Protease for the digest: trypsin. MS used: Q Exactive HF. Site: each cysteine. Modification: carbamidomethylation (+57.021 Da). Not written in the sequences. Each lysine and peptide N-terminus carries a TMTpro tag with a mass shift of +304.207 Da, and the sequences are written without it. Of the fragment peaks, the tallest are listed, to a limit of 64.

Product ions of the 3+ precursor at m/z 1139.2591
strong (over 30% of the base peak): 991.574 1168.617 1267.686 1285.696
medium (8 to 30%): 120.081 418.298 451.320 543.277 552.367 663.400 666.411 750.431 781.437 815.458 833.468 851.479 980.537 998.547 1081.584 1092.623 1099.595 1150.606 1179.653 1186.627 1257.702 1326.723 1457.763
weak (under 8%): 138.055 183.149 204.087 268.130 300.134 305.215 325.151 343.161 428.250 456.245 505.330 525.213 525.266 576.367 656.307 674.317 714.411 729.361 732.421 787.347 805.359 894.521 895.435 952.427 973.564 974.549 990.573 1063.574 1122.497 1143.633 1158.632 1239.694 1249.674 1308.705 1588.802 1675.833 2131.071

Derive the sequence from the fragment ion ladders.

A neutral mass of 3414.755 Da follows from the precursor at m/z 1139.2591 with charge 3+.

y series, C-terminal residue first, counted from water plus a proton (19.018):
y1 451.320: +432.302 = K(+304.21)
y2 552.367: +101.047 = T
y3 666.411: +114.044 = N
y4 781.437: +115.026 = D
y5 894.521: +113.084 = L/I
y6 991.574: +97.053 = P
y7 1092.623: +101.049 = T
y8 1179.653: +87.030 = S
y9 1326.723: +147.070 = F
y10 1457.763: +131.040 = M
y11 1588.802: +131.039 = M
y12 1675.833: +87.031 = S
y? 2131.071: +455.238 = an unassigned stretch
Interval from the last y ion to the full peptide (MH+): 1284.69 = an unassigned stretch

b series, N-terminal end first, starting from the mass of a proton (1.007):
b1 418.298: +417.291 = L/I with the terminal +304.21
b2 505.330: +87.032 = S
b3 576.367: +71.037 = A
b4 663.400: +87.033 = S
b5 750.431: +87.031 = S
b6 851.479: +101.048 = T
b7 998.547: +147.068 = F
b8 1099.595: +101.048 = T
b9 1186.627: +87.032 = S
b10 1285.696: +99.069 = V

The steps fix LSASSTFTSV(455.238 Da)SMMFSTPLDNTK, where a mass stands for residues that they leave open. L = Leu or Ile.

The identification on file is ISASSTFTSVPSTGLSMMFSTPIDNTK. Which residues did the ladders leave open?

455.238 = PSTGL (calculated 455.238)
The whole peptide comes to 3414.755 Da, against 3414.755 measured.

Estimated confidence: 0.99
Peak assignments:
m/z 991.574: y6
m/z 1267.686: b10-H2O
m/z 1285.696: b10
m/z 1168.617: b9-H2O
m/z 1099.595: b8
m/z 1186.627: b9
m/z 833.468: b6-H2O
m/z 851.479: b6
m/z 1179.653: y8
m/z 781.437: y4
m/z 1092.623: y7
m/z 980.537: b7-H2O
m/z 666.411: y3
m/z 998.547: b7
m/z 120.081: imm. F
m/z 1326.723: y9
m/z 451.320: y1
m/z 418.298: b1
m/z 663.400: b4
m/z 1457.763: y10
m/z 552.367: y2
m/z 1257.702: a10
m/z 750.431: b5
m/z 543.277: internal PSTGLS
m/z 1081.584: b8-H2O
m/z 576.367: b3
m/z 456.245: internal PSTGL
m/z 974.549: y6-NH3
m/z 2131.071: y17
m/z 343.161: internal IDN
m/z 732.421: b5-H2O
m/z 1675.833: y12
m/z 894.521: y5
m/z 1308.705: y9-H2O
m/z 1588.802: y11
m/z 505.330: b2
m/z 973.564: y6-H2O
m/z 1158.632: a9
m/z 305.215: tag ion